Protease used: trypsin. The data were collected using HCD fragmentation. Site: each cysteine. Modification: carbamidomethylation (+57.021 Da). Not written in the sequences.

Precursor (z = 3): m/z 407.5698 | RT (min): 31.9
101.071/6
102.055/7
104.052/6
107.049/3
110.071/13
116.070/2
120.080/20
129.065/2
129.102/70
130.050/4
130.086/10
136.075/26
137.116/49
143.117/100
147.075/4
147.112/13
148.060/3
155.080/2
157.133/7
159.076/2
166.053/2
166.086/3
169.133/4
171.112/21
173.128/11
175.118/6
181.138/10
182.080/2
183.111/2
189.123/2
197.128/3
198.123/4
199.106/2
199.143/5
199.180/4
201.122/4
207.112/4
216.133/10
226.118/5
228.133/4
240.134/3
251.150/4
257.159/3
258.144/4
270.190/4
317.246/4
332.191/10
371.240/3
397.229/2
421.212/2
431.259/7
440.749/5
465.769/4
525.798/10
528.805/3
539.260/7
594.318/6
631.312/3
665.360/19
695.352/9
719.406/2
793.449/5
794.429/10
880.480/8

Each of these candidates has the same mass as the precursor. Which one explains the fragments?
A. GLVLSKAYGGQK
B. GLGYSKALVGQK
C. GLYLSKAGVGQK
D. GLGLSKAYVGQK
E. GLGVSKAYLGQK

D fits best. Series b and y, matched ions: 4 for A, 7 for B, 6 for C, 13 for D and 5 for E.

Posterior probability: 0.99
Peak labels: 101.071 -> imm. Q | 129.102 -> y1-H2O | 130.086 -> y1-NH3 | 136.075 -> imm. Y | 143.117 -> a2 | 147.112 -> y1 | 171.112 -> b2 | 173.128 -> int(LS-CO) | 183.111 -> int(LS-H2O) | 201.122 -> int(LS) | 216.133 -> y4 2+ | 228.133 -> b3 | 257.159 -> y2-H2O | 258.144 -> y2-NH3 | 332.191 -> y3 | 397.229 -> y7 2+ | 431.259 -> y4 | 440.749 -> y8 2+ | 525.798 -> y10 2+ | 594.318 -> y5 | 665.360 -> y6 | 793.449 -> y7 | 880.480 -> y8